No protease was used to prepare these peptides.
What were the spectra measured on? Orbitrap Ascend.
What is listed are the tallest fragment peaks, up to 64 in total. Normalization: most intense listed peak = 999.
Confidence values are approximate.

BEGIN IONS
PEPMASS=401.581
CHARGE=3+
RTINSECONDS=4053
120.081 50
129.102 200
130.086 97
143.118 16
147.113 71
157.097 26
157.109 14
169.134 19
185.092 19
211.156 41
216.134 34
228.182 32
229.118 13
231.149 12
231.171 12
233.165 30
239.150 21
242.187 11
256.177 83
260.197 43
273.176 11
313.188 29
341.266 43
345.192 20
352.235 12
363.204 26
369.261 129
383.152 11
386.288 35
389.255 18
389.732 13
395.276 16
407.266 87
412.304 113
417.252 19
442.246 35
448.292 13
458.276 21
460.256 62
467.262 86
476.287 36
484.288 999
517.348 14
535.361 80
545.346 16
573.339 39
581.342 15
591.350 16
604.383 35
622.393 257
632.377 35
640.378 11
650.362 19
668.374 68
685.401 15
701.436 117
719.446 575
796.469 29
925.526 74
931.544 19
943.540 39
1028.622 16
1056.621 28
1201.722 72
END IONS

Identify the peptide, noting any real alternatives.
- RVLDPSKFLK: near certain, 99%

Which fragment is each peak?
120.081	b2-NH3²⁺
129.102	y1-H2O
130.086	y1-NH3
147.113	y1
157.097	PS-CO internal
185.092	PS internal
216.134	SK internal
228.182	a2
229.118	LD internal
239.150	b2-NH3
242.187	y2-H2O
256.177	b2
260.197	y2
313.188	PSK internal
341.266	a3
345.192	SKF-H2O internal
352.235	b3-NH3
363.204	SKF internal
369.261	b3
389.255	y3-H2O
389.732	b7-H2O²⁺
407.266	y3
460.256	PSKF internal
467.262	b4-NH3
476.287	SKFL internal
484.288	b4
517.348	y4-H2O
535.361	y4
573.339	PSKFL internal
581.342	b5
604.383	y5-H2O
622.393	y5
640.378	a6
650.362	b6-H2O
668.374	b6
701.436	y6-H2O
719.446	y6
796.469	b7
925.526	b8-H2O
943.540	b8
1028.622	y9-H2O
1056.621	b9

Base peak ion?
m/z 484.288 is due to b4, that is, the first 4 residues (RVLD), charge 1+.

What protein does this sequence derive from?
Eukaryotic translation initiation factor 4 gamma 3 (EIF4G3, O43432), residues 1045 to 1054.

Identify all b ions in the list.
b2, b3, b4, b5, b6, b7, b8 and b9.